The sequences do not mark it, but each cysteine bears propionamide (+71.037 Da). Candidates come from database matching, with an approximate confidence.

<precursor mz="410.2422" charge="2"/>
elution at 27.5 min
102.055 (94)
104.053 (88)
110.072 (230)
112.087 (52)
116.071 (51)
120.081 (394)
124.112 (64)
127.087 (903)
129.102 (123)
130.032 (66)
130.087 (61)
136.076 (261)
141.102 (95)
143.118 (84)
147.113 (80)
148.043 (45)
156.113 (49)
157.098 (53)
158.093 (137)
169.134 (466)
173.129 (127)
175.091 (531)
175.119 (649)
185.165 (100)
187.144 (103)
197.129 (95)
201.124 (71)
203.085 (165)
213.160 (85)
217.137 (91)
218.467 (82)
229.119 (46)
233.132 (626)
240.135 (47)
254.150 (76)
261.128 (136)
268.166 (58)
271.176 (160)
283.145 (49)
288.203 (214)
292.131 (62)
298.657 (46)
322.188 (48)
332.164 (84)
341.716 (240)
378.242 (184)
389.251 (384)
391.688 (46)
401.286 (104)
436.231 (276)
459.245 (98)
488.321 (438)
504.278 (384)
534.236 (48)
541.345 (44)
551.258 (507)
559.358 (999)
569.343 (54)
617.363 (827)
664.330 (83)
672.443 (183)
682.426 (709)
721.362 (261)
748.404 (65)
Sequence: M(+15.99)LASLIR (confidence 0.55); M(+15.99)LASLLR (confidence 0.30); M(+15.99)LAVTLR (confidence 0.15)
Interpreted peaks under the best match: Imm-M at 104.05, Imm-R-NH3 at 112.09, y1-NH3 at 158.09, y1 at 175.12, b2-CH4SO at 197.13, a2 at 233.13, b2 at 261.13, b3-CH4SO at 268.17, y2-NH3 at 271.18, y2 at 288.20, b3 at 332.16, precursor-CH4SO²⁺ at 378.24, y3 at 401.29, y4 at 488.32, y5-H2O at 541.35, y5 at 559.36, y6 at 672.44

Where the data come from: Protein digestion was performed with trypsin. These spectra were measured on Q Exactive.